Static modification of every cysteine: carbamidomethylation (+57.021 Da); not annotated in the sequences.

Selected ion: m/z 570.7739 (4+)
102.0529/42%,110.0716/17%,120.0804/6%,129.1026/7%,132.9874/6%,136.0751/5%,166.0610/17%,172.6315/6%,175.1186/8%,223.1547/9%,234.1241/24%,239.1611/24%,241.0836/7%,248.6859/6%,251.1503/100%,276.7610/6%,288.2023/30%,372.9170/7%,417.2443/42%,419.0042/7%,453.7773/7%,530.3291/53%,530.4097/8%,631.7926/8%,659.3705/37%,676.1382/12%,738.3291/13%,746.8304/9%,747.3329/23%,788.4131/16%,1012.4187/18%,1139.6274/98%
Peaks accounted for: y1 +R 175.1186, y2 +I 288.2023, y3 +E 417.2443, y4 +L 530.3291, y5 +E 659.3705, y6 +E 788.4131, b2 +LH 251.1503, b11^2 631.7926, b13^2 +TE 746.8304, b13-NH3^2 738.3291, a2 223.1547, imm. H 110.0716
Plausible peptides:
- LHPEDRGQAEETEEELEIR	0.90
Modifications: none; Chemical formula: C94H150N28O38; Theoretical neutral mass: 2279.0666 Da; Intensity explained: 51%; Cleavages seen: 8 of 18; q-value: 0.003; Neutral mass: 2279.066 Da

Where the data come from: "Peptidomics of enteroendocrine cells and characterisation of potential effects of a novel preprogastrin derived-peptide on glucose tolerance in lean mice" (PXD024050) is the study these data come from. This one is from Mus musculus. Data were acquired on peptides that had not been treated with a protease. The experiment used Q Exactive as its mass spectrometer.